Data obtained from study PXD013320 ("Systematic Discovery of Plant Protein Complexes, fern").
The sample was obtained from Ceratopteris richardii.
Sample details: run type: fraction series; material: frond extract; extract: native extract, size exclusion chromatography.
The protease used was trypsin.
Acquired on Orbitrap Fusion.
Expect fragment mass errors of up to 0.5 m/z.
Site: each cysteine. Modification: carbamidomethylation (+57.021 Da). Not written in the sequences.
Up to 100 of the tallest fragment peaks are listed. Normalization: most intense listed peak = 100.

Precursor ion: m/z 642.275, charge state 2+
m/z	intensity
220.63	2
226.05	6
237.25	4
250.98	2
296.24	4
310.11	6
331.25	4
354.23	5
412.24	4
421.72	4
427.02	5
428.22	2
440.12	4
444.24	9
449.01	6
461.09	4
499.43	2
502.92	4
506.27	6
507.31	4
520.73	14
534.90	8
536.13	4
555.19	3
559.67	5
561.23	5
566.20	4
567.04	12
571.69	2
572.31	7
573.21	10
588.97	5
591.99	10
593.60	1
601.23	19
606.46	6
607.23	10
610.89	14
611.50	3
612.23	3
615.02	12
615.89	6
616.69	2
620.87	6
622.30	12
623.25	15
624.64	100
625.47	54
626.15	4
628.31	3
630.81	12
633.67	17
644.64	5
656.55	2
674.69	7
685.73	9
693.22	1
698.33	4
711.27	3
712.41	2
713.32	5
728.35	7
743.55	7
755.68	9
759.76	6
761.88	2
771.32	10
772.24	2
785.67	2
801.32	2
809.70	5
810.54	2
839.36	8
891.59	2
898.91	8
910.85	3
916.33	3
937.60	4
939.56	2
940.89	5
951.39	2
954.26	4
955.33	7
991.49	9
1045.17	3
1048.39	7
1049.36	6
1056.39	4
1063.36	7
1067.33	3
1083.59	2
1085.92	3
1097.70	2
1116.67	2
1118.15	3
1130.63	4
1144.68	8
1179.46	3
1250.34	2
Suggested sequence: ESLDQSM[Oxidation]NESK
Confidence in the match: 95%
Mods: oxidation on M7
Formula: C49H82N14O24S
Theoretical neutral mass: 1282.5347 Da
Cleavages seen: 3 of 10
Source protein: Protein disulfide-isomerase (KP509_01G011100, A0A8T2VI33)
Protein positions: 485-495
Protein's organism: Ceratopteris richardii
Order not shown by the fragments: E1-D4, M7-K11
Fragment assignments: 624.64 -> y5; 711.27 -> y6; 839.36 -> y7; 573.21 -> b5; 607.23 -> y5-NH3; 555.19 -> b5-H2O; 625.47 -> y5 isotope; 712.41 -> y6 isotope